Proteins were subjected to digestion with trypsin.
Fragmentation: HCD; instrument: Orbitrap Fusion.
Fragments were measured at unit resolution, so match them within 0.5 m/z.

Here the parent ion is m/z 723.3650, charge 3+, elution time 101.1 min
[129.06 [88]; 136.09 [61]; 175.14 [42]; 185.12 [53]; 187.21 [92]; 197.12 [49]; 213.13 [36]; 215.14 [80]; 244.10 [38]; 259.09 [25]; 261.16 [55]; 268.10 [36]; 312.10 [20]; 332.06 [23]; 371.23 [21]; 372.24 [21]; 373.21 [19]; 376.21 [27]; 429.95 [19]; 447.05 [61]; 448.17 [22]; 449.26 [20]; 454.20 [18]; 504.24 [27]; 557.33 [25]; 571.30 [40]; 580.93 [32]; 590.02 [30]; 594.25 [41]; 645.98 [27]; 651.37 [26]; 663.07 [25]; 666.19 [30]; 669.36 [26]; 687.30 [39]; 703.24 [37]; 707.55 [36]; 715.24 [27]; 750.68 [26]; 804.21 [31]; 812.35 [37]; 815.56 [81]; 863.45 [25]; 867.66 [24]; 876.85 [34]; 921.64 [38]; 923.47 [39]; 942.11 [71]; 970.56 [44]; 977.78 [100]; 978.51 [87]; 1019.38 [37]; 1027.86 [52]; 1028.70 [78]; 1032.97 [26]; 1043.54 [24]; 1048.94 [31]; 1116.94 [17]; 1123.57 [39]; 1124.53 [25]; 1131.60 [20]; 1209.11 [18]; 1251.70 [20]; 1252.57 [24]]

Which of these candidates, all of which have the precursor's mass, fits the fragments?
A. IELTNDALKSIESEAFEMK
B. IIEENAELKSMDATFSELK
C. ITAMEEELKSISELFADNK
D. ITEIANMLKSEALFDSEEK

Candidate C, ITAMEEELKSISELFADNK. Count the b and y ions that match: 4 for A, 3 for B, 15 for C and 6 for D.

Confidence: 0.99
What each peak is: {"977.78": "y17^2", "187.21": "a2", "129.06": "y1-18", "215.14": "b2", "942.11": "y16^2", "261.16": "y2", "1027.86": "y18^2", "197.12": "b2-18", "594.25": "y5", "923.47": "y8", "1123.57": "y10", "812.35": "y14^2", "707.55": "y6", "876.85": "y15^2", "804.21": "b7", "376.21": "y3", "1124.53": "y10+i", "867.66": "y15-18^2", "1251.70": "y11"}